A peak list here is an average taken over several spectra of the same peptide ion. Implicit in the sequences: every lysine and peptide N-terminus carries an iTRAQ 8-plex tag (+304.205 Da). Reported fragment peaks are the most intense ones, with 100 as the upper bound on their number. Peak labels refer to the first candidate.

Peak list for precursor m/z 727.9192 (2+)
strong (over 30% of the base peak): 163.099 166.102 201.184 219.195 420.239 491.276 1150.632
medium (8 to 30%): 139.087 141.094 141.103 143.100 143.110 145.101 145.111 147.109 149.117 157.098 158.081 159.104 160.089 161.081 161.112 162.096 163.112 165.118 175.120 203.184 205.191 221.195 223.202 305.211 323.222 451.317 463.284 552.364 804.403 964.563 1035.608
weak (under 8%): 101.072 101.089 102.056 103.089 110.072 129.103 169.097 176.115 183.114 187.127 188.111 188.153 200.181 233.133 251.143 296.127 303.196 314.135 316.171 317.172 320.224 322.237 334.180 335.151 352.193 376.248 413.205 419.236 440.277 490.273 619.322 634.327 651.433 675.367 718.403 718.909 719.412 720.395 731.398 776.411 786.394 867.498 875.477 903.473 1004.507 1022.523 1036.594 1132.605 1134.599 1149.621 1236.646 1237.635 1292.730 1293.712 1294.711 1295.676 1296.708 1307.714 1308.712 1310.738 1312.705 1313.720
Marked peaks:
y1+ +K 451.317
y2+ +T 552.364
y3+ +V 651.433
y5+ +SE 867.498
y6+ +P 964.563
y7+ +A 1035.608
b1+ +D 420.239
b2+ +A 491.276
b4+ +PS 675.367
b5+ +E 804.403
b6+ +V 903.473
b7+ +T 1004.507
b5-H2O+ 786.394
a2+ 463.284
a5+ 776.411
a6+ 875.477
p-H2O++ 718.909
p-NH3++ 719.412
internal-PSE-H2O 296.127
internal-PSE 314.135
internal-PSEV 413.205
E immonium 102.056
whole tag 305.211
Top hit: DAPSEVTK
Probability: 99%
Other contenders: none
PTMs: only the fixed ones
Theoretical neutral mass: 1453.8238 Da
Intensity explained: 29%
Bond coverage: 7 of 7
Species: Escherichia coli
Residues whose order the peaks leave open: none

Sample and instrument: Sample species: Escherichia coli. Fragmentation type: HCD.